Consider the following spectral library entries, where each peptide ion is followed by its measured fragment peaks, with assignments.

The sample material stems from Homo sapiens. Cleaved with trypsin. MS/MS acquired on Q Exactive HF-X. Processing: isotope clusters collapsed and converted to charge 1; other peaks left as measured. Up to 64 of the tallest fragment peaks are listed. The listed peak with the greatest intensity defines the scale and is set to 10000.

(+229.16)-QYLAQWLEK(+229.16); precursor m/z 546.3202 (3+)
101.07 428 <imm Q>
110.07 501
120.08 887
132.08 321
133.09 641
136.08 667 <imm Y>
159.09 3147 <imm W>
173.15 297
175.12 524
176.16 254
186.15 249
188.16 281
230.17 5791 <tag ion>
248.18 290
272.18 232
301.24 1002
329.24 2019
343.26 226
358.23 1519 <b1>
376.28 3511 <y1>
400.28 600
400.31 293
428.31 1666
473.33 234
487.31 394 <y2-H2O>
489.36 568
505.32 2832 <y2>
519.35 276
521.29 2544 <b2>
529.18 1287
602.45 560
618.40 1372 <y3>
626.41 352
634.38 2043 <b3>
654.40 720
705.41 1669 <b4>
723.44 231
805.48 280 <a5>
806.48 399
828.43 309
833.47 330 <b5>
834.48 941
854.40 245
985.56 2922
1009.52 1032
1037.52 882
1054.53 740
1057.54 299
1126.58 279
1153.60 455
1211.66 2817
1235.69 259
1252.67 312
1281.70 1497
1306.67 237
1310.72 1307
1322.70 264
1324.70 1602
1328.73 827
1330.72 568
1464.81 423
1481.83 8984
1594.93 376
1638.95 10000
Confidence: high

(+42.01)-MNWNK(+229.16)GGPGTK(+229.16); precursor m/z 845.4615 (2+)
110.07 358
145.11 272
146.06 210 <a1>
155.13 328
156.12 294
158.13 217
158.14 295
159.09 1309 <imm W>
173.15 550
174.06 470 <b1>
175.12 263
175.16 260
176.16 468
186.15 525
188.16 634
230.17 10000 <tag ion>
248.18 435
273.14 273
288.10 861 <b2>
301.13 244
313.24 732
317.20 239
330.27 245
376.28 2140 <y1>
433.30 218
445.26 223
446.19 269 <a3>
477.32 535 <y2>
534.35 216 <y3>
593.33 248
631.40 2087 <y4>
688.42 1328 <y5>
705.35 458
745.44 3095 <y6>
836.96 345
853.41 255
917.49 347 <a5>
918.49 548
945.49 485 <b5>
946.49 785
946.58 333
948.59 341
1002.51 903 <b6>
1060.53 987
1060.62 512
1102.70 1176 <y7>
1165.65 269
1182.69 223
1193.65 375
1216.75 326 <y8>
1217.75 870
1333.66 228
1342.60 457
1403.83 916
1461.75 269
1515.77 784
1517.87 853
1518.78 613
1532.79 1742
1535.80 2867
1655.88 227
1673.90 1323
1690.92 7525
2380.12 221
Confidence: high

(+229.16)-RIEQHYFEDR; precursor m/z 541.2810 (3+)
100.11 1229
101.07 458 <imm Q>
102.06 590 <imm E>
110.07 6167 <imm H>
112.09 1096 <imm R-NH3>
115.09 454
116.07 775
120.08 855 <imm F>
136.08 2524 <imm Y>
158.09 1190 <y1-NH3>
169.10 616
175.12 8149 <y1>
193.64 522 <b1^2>
214.59 581
221.10 486
230.17 5337 <tag ion>
273.12 1024 <y2-NH3>
273.14 462 <int. HY-CO>
283.15 758
290.15 2622 <y2>
301.13 503 <int. HY>
343.25 1022
369.25 592
376.28 975
441.21 1160
458.24 2681
461.26 445
473.33 869
482.33 488 <b2-NH3>
499.33 815
503.29 648
530.28 917
548.29 1990
566.26 2222 <y4>
600.40 1013 <a3>
611.37 1126 <b3-NH3>
619.33 1605
628.40 1805 <b3>
702.36 1154
715.38 2416
720.37 1124
728.46 836 <a4>
729.32 2732 <y5>
739.43 1565 <b4-NH3>
756.46 1868 <b4>
761.40 463
771.39 989
789.40 2264
797.52 465
865.52 4255 <a5>
866.38 781 <y6>
876.49 773 <b5-NH3>
893.52 4092 <b5>
944.44 1453
999.66 2812
1028.59 1076 <a6>
1056.58 1302 <b6>
1137.76 851
1154.78 10000
1203.65 458 <b7>
1447.72 470 <b9>
1465.71 703
1669.90 532
2034.19 573
Confidence: high

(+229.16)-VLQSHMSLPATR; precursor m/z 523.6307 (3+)
101.07 1044 <imm Q>
102.06 2561
110.07 5913 <imm H>
119.08 417
120.08 499
133.04 411
136.08 613
143.12 537
158.09 517 <y1-NH3>
175.12 2416 <y1>
183.11 970
189.09 823
195.08 521
197.10 383
199.07 684
199.11 698
213.09 576
217.08 1300
227.10 1335
230.11 582
230.17 5649 <tag ion>
240.13 388
241.08 804
248.18 451
258.14 819
273.21 974
289.16 742
296.13 476
301.21 3337
301.24 517 <a1>
318.23 716
329.24 1367 <b1>
376.28 10000
383.74 859
398.24 375
401.27 939
412.24 388
427.23 1016 <y4-NH3>
429.27 5308
442.32 1230 <b2>
444.26 1493 <y4>
475.35 5459
513.34 480
530.32 2671
558.31 8037
570.38 1910 <b3>
585.39 548
586.38 1312
603.41 1122
626.37 535
629.42 468 <a4>
639.41 505 <b4-H2O>
644.37 1849 <y6>
657.42 1884 <b4>
704.45 814
757.41 407
767.48 1071
775.42 1527 <y7>
784.41 474
785.41 629
911.46 655
929.46 894
995.54 519
1046.62 455
Confidence: high